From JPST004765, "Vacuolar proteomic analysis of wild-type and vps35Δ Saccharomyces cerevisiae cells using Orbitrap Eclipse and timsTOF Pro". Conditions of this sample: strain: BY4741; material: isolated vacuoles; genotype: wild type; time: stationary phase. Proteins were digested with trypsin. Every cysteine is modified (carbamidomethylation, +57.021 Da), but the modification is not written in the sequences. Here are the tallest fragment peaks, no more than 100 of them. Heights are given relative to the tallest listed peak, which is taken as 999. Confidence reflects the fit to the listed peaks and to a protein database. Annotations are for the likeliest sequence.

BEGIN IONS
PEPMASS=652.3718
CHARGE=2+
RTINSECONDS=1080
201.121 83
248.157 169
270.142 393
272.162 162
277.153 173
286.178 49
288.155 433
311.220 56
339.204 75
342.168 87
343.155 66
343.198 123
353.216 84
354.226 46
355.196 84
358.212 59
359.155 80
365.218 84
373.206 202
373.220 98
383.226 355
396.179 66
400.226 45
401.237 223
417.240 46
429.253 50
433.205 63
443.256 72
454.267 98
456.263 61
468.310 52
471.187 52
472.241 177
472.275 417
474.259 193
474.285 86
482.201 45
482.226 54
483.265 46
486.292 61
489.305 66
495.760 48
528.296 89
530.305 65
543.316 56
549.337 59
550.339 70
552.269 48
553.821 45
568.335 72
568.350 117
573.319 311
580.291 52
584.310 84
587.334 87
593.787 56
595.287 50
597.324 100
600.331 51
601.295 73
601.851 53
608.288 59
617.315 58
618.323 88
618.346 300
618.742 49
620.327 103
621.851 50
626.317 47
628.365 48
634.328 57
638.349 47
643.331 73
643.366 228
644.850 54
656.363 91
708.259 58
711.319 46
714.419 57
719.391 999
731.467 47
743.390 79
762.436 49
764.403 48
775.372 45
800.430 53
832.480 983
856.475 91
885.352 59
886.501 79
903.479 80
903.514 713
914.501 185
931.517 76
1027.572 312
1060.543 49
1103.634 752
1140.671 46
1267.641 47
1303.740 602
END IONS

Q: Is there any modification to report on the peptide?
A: Nope.

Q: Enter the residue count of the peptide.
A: Peptide length = 12 residues.

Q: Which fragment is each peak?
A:
248.157 → y2
489.305 → y4
618.346 → y5
719.391 → y6
832.480 → y7
903.514 → y8
1103.634 → y10
601.851 → y11++
201.121 → b2
288.155 → b3
401.237 → b4
472.275 → b5
600.331 → y5-H2O
886.501 → y8-NH3
443.256 → y8-H2O++
543.316 → y10-H2O++
270.142 → b3-H2O
383.226 → b4-H2O
454.267 → b5-H2O
643.366 → precursor-H2O++
1303.740 → precursor
272.162 → internal SLA
343.198 → internal QLT
359.155 → internal TEQ
472.241 → internal LTEQ

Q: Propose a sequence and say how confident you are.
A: TVSLALTEQLTK
Reliability: probable
Competing matches: -

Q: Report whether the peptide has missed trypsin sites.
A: No missed cleavages.

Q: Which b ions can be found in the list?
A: b2, b3, b4 and b5.

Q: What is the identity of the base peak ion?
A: m/z 719.391: y6, the last 6 residues (TEQLTK), charge 1+.